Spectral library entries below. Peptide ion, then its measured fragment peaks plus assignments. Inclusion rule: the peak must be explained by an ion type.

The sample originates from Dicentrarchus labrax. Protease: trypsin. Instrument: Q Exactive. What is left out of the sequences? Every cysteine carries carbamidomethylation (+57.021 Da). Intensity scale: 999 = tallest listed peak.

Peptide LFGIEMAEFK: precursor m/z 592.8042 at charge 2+
84.045  62 = immonium E-H2O
84.081  99 = immonium K-NH3
86.097  999 = immonium L/I
102.056  41 = immonium E
104.053  35 = immonium M
120.081  695 = immonium F
129.102  163 = y1-H2O
130.086  52 = y1-NH3
143.118  68 = int. GI-CO
147.113  85 = y1
171.113  32 = int. GI
233.165  382 = a2
261.160  104 = b2
294.181  158 = y2
300.156  87 = int. GIE
318.182  111 = b3
332.128  31 = int. EMA
405.213  60 = y3-H2O
423.224  30 = y3
431.196  26 = int. GIEM
461.171  24 = int. EMAE
494.260  65 = y4
625.301  102 = y5
754.344  102 = y6
924.450  234 = y8
Assignment confidence: 99%

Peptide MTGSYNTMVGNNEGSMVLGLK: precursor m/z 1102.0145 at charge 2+
171.113  103 = int. LG
216.099  118 = int. NT
233.095  151 = b2
260.196  141 = y2
272.106  106 = b3-H2O
317.218  253 = y3
359.138  163 = b4-H2O
377.148  113 = b4
430.301  430 = y4
529.371  153 = y5
804.466  240 = y8
933.506  117 = y9
1161.600  129 = y11
1218.616  999 = y12
1317.685  390 = y13
1448.721  266 = y14
1549.784  180 = y15
1663.828  151 = y16
Assignment confidence: 99%

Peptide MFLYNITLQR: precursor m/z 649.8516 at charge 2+
101.071  314 = immonium Q
104.053  390 = immonium M
120.081  783 = immonium F
136.076  468 = immonium Y
158.092  101 = y1-NH3
175.119  511 = y1
251.121  999 = a2
279.116  599 = b2
392.200  174 = b3
416.261  92 = y3
517.308  402 = y4
630.391  171 = y5
744.435  463 = y6
907.498  699 = y7
1020.586  424 = y8
Assignment confidence: 99%

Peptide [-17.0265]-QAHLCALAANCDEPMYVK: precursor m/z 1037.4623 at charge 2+
147.113  156 = y1
186.088  56 = int. AN
201.106  61 = int. PM-CO
223.155  63 = int. HL-CO
229.101  151 = int. PM
246.181  96 = y2
251.150  42 = int. HL
257.124  57 = int. AAN
292.141  221 = a3
320.136  999 = b3
345.158  39 = int. LCA
392.164  203 = int. PMY
405.225  393 = a4
409.244  192 = y3
433.220  394 = b4
491.234  87 = int. PMYV
565.256  151 = a5
593.251  408 = b5
637.338  575 = y5
664.288  653 = b6
748.369  83 = y6-H2O
749.376  124 = a7
766.381  154 = y6
777.372  425 = b7
848.409  347 = b8
881.412  56 = y7
919.448  155 = b9
1033.492  77 = b10
1155.481  168 = y9
1226.520  214 = y10
1297.555  299 = y11
1308.536  67 = b12
1410.648  166 = y12
1437.593  188 = b13
1481.680  129 = y13
1641.713  179 = y14
1665.688  54 = b15
1754.790  78 = y15
Assignment confidence: 99%

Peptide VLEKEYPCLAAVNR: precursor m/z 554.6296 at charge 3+
133.043  124 = immonium C(cam)
136.076  811 = immonium Y
175.119  373 = y1
185.165  609 = a2
213.159  167 = b2
272.134  104 = y2-NH3
289.162  99 = y2
371.174  85 = int. PCL
388.230  157 = y3
459.268  418 = y4
510.250  118 = b8^2
530.304  999 = y5
643.387  333 = y6
762.403  187 = b6
803.416  150 = y7
900.471  300 = y8
Assignment confidence: 99%